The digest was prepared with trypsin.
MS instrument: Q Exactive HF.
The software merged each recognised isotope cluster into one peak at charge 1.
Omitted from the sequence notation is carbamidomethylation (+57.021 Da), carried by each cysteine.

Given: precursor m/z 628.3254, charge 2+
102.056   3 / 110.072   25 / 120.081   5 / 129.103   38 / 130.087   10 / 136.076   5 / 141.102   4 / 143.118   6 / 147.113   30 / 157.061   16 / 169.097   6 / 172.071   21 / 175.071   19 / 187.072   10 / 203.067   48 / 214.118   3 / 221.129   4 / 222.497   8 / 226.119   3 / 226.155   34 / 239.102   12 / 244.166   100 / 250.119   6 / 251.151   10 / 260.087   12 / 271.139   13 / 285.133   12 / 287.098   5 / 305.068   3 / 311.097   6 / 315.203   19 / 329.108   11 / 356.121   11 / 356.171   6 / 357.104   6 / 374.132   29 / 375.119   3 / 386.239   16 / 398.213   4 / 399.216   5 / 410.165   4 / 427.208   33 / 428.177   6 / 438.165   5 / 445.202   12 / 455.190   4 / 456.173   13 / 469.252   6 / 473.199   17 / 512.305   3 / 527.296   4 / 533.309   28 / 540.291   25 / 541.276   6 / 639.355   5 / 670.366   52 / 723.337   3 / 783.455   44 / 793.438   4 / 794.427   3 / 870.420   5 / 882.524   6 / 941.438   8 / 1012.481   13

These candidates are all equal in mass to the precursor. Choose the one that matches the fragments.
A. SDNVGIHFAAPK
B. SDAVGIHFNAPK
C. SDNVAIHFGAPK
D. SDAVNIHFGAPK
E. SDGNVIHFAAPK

Best fit: E
b and y ions matched in the spectrum: 14 for A, 7 for B, 7 for C, 7 for D and 17 for E.

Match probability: 99%
Peak labels:
mz,ion
147.11,y1+ +K
244.17,y2+ +P
315.20,y3+ +A
386.24,y4+ +A
533.31,y5+ +F
670.37,y6+ +H
783.46,y7+ +I
882.52,y8+ +V
527.30,y10++ +GN
203.07,b2+ +SD
260.09,b3+ +G
374.13,b4+ +N
473.20,b5+ +V
723.34,b7+ +IH
870.42,b8+ +F
941.44,b9+ +A
1012.48,b10+ +A
129.10,y1-H2O+
130.09,y1-NH3+
226.16,y2-H2O+
356.12,b4-H2O+
357.10,b4-NH3+
455.19,b5-H2O+
456.17,b5-NH3+
175.07,a2+
445.20,a5+
141.10,internal AP-CO
169.10,internal AP
172.07,internal GN
214.12,internal NV
251.15,internal IH
271.14,internal GNV
285.13,internal HF
287.10,internal DGN
356.17,internal HFA
427.21,internal HFAA
110.07,Imm-H
120.08,Imm-F